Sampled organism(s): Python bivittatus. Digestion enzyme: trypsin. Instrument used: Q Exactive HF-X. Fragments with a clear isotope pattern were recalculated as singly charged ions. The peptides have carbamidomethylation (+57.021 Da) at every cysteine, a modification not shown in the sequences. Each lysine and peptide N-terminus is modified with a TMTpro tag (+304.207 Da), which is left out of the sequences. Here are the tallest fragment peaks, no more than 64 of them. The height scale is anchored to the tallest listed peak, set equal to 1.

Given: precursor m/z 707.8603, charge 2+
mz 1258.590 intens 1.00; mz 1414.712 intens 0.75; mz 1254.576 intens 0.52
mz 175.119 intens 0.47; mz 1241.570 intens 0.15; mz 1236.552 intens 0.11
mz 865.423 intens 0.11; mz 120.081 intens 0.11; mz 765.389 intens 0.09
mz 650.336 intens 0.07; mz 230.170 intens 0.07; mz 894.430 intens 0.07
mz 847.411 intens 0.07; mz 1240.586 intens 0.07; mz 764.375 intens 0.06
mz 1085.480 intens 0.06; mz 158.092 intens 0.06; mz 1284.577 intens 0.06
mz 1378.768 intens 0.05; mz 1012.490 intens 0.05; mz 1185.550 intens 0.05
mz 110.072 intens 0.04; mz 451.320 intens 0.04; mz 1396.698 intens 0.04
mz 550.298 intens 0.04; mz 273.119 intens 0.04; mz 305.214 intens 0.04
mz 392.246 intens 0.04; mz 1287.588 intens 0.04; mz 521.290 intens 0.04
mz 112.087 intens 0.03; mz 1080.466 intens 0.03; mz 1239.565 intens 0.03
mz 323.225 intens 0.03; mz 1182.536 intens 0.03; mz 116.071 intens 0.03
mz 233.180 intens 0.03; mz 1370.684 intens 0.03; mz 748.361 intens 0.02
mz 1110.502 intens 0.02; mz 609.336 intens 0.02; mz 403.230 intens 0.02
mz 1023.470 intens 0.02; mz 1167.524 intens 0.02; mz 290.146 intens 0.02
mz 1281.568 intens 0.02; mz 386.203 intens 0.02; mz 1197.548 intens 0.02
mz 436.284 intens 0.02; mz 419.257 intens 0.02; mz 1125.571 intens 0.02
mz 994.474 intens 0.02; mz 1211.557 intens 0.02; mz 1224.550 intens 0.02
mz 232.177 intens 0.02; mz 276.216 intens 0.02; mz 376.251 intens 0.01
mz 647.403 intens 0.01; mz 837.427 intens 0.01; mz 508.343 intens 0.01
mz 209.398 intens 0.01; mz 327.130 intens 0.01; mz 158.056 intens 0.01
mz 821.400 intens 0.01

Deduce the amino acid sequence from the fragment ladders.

Precursor record: m/z 707.8603 | charge 2+ | neutral mass 1413.706 Da.

For the y series, read from the C-terminus and start from water plus a proton (19.018):
y1 175.119: +156.101 = R
y2 290.146: +115.027 = D
y3 403.230: +113.084 = L/I
y4 550.298: +147.068 = F
y6 765.389: +215.091 = tentatively N + T, or Q + S, order unknown
y7 894.430: +129.041 = E
y8 1023.470: +129.040 = E
Delta mass, final y ion to intact peptide (MH+): 391.24 = S with the terminal +304.21

Take a proton (1.007) as the start and read the b series from the N-terminus:
b1 392.246: +391.239 = S with the terminal +304.21
b2 521.290: +129.044 = E
b3 650.336: +129.046 = E
b4 764.375: +114.039 = N
b5 865.423: +101.048 = T
b6 1012.490: +147.067 = F
b7 1125.571: +113.081 = L/I
Whole peptide (MH+, less water) minus the last b ion: 271.13 = tentatively D + R, order unknown

The matched peptide reads SEENTFLDR and has a calculated mass of 1413.706 Da. These steps cannot tell L from I.

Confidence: secure, 99%
Marked peaks: precursor (1414.712), y1 (175.119), b5 (865.423), immonium F (120.081), y6 (765.389), b3 (650.336), y7 (894.430), b5-H2O (847.411), b4 (764.375), y1-NH3 (158.092), b6 (1012.490), y4 (550.298), y2-NH3 (273.119), cleaved tag (305.214), b1 (392.246), b2 (521.290), immonium R-NH3 (112.087), y6-NH3 (748.361), y3 (403.230), y8 (1023.470), y2 (290.146), y3-NH3 (386.203), b7 (1125.571), b6-H2O (994.474), a5 (837.427)